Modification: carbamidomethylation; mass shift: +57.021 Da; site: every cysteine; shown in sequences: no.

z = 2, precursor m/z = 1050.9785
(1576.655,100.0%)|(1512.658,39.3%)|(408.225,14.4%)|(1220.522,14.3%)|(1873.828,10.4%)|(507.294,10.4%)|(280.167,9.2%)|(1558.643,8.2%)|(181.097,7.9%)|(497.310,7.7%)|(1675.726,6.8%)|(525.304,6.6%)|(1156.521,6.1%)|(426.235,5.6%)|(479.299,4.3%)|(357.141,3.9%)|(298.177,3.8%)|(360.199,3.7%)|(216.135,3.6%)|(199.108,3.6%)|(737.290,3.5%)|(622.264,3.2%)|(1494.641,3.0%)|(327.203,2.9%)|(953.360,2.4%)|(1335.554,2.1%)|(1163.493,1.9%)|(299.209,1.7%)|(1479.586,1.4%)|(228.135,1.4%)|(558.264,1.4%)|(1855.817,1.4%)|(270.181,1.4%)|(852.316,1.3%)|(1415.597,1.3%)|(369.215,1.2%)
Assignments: 181.097 -> PT-18 internal; 199.108 -> PT internal; 228.135 -> b3; 280.167 -> VPT-18 internal; 298.177 -> VPT internal; 357.141 -> PGSD internal; 360.199 -> y3; 369.215 -> GPLT internal; 408.225 -> b5-18; 426.235 -> b5; 497.310 -> a6; 507.294 -> b6-18; 525.304 -> b6; 558.264 -> y5-64; 622.264 -> y5; 737.290 -> y6; 852.316 -> y7; 953.360 -> y8; 1156.521 -> y11-64; 1163.493 -> y10; 1220.522 -> y11; 1335.554 -> y12; 1415.597 -> y14-64; 1512.658 -> y15-64; 1558.643 -> y15-18; 1576.655 -> y15; 1675.726 -> y16; 1855.817 -> y18-18; 1873.828 -> y18
Suggested sequence: AGVPTVPGSDGPLTDDM[Oxidation]DANR
Assignment confidence: confident
Close rivals: -
Modifications: oxidation on M17
Theoretical neutral mass: 2099.9430 Da
Cleavages seen: 11 of 20
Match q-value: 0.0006
Measured neutral mass: 2099.942 Da

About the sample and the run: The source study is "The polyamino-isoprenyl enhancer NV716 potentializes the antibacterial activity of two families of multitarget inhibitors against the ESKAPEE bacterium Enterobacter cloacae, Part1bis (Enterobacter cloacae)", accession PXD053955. Sample origin: Enterobacter cloacae. Sample conditions: strain: ATCC 23355; material: cell lysate; extract: streptavidin enrichment of click-labelled proteins. The protein sample was treated with trypsin for digestion. The spectra were recorded on Q Exactive Plus. Charge deconvolution was applied to those fragments whose charge was readable.